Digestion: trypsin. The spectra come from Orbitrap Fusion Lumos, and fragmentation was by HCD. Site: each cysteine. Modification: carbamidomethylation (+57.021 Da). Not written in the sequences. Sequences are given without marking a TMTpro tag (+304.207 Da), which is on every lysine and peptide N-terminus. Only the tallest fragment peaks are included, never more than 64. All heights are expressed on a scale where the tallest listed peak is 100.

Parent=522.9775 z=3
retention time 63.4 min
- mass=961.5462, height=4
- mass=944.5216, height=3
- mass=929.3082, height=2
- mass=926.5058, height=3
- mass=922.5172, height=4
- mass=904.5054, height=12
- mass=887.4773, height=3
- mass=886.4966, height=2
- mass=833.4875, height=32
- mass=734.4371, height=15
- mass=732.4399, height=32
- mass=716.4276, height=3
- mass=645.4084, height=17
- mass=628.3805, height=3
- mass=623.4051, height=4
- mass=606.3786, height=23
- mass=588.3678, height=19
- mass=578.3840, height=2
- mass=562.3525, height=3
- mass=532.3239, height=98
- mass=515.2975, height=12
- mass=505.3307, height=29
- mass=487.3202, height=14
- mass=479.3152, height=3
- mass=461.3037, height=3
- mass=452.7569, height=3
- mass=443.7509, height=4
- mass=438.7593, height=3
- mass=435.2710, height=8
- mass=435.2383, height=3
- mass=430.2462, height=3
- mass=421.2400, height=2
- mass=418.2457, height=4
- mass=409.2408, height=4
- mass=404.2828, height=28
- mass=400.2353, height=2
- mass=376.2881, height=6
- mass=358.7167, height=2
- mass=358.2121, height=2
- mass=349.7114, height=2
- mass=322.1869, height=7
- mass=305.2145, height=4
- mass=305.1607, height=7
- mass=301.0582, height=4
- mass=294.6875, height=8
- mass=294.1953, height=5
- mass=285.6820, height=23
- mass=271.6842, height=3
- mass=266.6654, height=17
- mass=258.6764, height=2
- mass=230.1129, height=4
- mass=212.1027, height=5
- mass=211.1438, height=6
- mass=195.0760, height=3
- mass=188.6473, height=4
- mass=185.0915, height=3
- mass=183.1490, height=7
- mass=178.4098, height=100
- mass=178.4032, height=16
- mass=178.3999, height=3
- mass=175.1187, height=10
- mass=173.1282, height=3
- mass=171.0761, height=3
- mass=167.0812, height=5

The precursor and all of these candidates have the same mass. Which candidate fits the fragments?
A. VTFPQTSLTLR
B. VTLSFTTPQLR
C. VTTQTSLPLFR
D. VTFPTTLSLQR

(C)

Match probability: 99%
Labelled peaks: 175.1187 is y1 | 183.1490 is internal-LP-CO | 211.1438 is internal-LP | 212.1027 is internal-TQ-H2O | 230.1129 is internal-TQ | 266.6654 is y4++ | 305.1607 is y2-NH3 | 305.2145 is tag ion | 322.1869 is y2 | 358.2121 is y6-NH3++ | 376.2881 is a1 | 404.2828 is b1 | 418.2457 is y3-NH3 | 435.2710 is y3 | 487.3202 is b2-H2O | 505.3307 is b2 | 515.2975 is y4-NH3 | 532.3239 is y4 | 578.3840 is a3 | 588.3678 is b3-H2O | 606.3786 is b3 | 628.3805 is y5-NH3 | 645.4084 is y5 | 716.4276 is b4-H2O | 732.4399 is y6 | 734.4371 is b4 | 833.4875 is y7 | 904.5054 is b6-H2O | 922.5172 is b6 | 944.5216 is y8-NH3 | 961.5462 is y8